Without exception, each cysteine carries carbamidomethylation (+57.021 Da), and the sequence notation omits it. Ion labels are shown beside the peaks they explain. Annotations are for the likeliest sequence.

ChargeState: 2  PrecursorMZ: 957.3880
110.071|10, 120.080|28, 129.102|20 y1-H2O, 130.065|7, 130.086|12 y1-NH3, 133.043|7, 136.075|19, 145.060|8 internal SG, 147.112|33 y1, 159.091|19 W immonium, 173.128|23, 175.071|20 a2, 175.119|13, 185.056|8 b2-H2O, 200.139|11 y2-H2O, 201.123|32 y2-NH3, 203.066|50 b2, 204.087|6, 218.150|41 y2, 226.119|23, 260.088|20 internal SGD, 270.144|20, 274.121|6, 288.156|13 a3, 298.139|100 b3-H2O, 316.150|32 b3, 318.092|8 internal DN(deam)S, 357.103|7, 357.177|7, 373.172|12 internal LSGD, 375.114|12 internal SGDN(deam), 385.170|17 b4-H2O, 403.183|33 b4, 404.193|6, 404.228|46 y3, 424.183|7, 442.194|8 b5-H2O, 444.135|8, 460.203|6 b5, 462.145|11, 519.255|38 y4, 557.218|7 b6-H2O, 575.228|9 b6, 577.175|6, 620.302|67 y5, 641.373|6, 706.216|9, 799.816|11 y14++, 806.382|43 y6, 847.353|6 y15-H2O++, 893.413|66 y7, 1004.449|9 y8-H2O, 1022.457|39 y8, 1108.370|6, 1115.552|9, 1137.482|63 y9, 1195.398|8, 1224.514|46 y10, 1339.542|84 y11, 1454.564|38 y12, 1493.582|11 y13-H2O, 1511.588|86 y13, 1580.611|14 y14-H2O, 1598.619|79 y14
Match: DSLSGDN(deam)SDESWTDWAK
Confidence in the match: 99%
Chemical formula: C80H112N20O35; Error: +0.8 ppm; Cleavages seen: 15 of 16; Neutral mass: 1912.761 Da; Stretches of unproven order: D1-S2

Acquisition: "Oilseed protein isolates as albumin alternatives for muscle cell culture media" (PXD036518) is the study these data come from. The sample: organism: Brassica napus; material: rapeseed protein isolate; extract: alkaline extraction, acid precipitation, soluble at pH 7.2, ultrafiltration 3 kDa. Protease: trypsin. The instrument was Orbitrap Exploris 480, and the fragmentation method was HCD.